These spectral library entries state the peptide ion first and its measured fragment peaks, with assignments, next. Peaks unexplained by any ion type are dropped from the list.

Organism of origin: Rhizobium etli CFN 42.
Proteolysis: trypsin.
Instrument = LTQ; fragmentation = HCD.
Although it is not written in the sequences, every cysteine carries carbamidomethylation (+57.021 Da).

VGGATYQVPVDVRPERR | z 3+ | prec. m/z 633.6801
136.077 = 26 = Y immonium
157.098 = 12 = b2
175.120 = 92 = y1
214.120 = 33 = b3
257.162 = 25 = a4
285.157 = 15 = b4
368.195 = 17 = b5-H2O
406.748 = 74 = y6++
562.323 = 100 = y9++
611.857 = 55 = y10++
628.006 = 48 = prec-NH3+++
666.882 = 15 = y11-H2O++
667.376 = 35 = y11-NH3++
675.887 = 79 = y11++
677.328 = 11 = b7
748.409 = 14 = y12-H2O++
757.419 = 95 = y12++
799.432 = 19 = y13-NH3++
807.943 = 85 = y13++
812.495 = 14 = y6
843.464 = 12 = y14++
862.961 = 25 = b16++
871.969 = 37 = y15++
891.476 = 13 = y16-H2O++
891.977 = 17 = y16-NH3++
900.483 = 69 = y16++
Confidence: 99%

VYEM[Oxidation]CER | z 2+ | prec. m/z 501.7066
136.077 = 73 = Y immonium
158.093 = 3 = y1-NH3
175.120 = 30 = y1
235.145 = 88 = a2
263.140 = 18 = b2
265.120 = 9 = YE-CO internal
293.115 = 7 = YE internal
304.163 = 5 = y2
306.119 = 1 = y4++
361.635 = 2 = y5-H2O++
370.641 = 2 = y5++
392.183 = 2 = b3
420.174 = 5 = y6-CH4SO++
443.168 = 2 = y6-H2O++
443.664 = 2 = y6-NH3++
447.168 = 2 = y3-NH3
452.173 = 21 = y6++
464.194 = 14 = y3
547.232 = 17 = y4-CH4SO
611.231 = 31 = y4
676.275 = 70 = y5-CH4SO
722.261 = 11 = y5-H2O
740.274 = 100 = y5
839.339 = 33 = y6-CH4SO
885.326 = 1 = y6-H2O
903.338 = 46 = y6
Confidence: 99%

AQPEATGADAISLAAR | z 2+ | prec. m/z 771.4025
175.120 = 14 = y1
183.077 = 24 = b2-NH3
199.109 = 19 = PE-CO internal
200.104 = 25 = b2
227.104 = 42 = PE internal
246.158 = 6 = y2
298.141 = 36 = PEA internal
317.195 = 5 = y3
399.189 = 11 = PEAT internal
517.312 = 17 = y5
527.249 = 4 = PEATGA internal
598.289 = 3 = b6
630.396 = 11 = y6
662.849 = 20 = y14-H2O++
671.854 = 79 = y14++
701.433 = 25 = y7
816.461 = 22 = y8
887.497 = 16 = y9
944.519 = 61 = y10
1045.567 = 60 = y11
1098.589 = 4 = y12-H2O
1116.604 = 70 = y12
1245.648 = 19 = y13
1324.692 = 4 = y14-H2O
1342.701 = 100 = y14
Confidence: 99%

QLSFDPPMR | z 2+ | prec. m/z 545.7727
120.081 = 11 = F immonium
175.120 = 8 = y1
201.124 = 2 = LS internal
207.114 = 5 = SF-CO internal
214.156 = 15 = a2
217.098 = 20 = SF-H2O internal
224.140 = 5 = b2-H2O
225.124 = 3 = b2-NH3
235.109 = 4 = SF internal
242.151 = 5 = b2
250.637 = 5 = y4++
263.104 = 3 = FD internal
311.172 = 2 = b3-H2O
312.157 = 4 = b3-NH3
329.183 = 2 = b3
332.125 = 2 = SFD-H2O internal
350.136 = 5 = SFD internal
403.213 = 4 = y3
458.243 = 1 = b4-H2O
459.224 = 2 = b4-NH3
483.240 = 2 = y4-NH3
500.267 = 100 = y4
536.768 = 9 = prec-H2O++
573.269 = 16 = b5-H2O
615.294 = 7 = y5
762.362 = 3 = y6
849.395 = 18 = y7
962.481 = 2 = y8
Confidence: 99%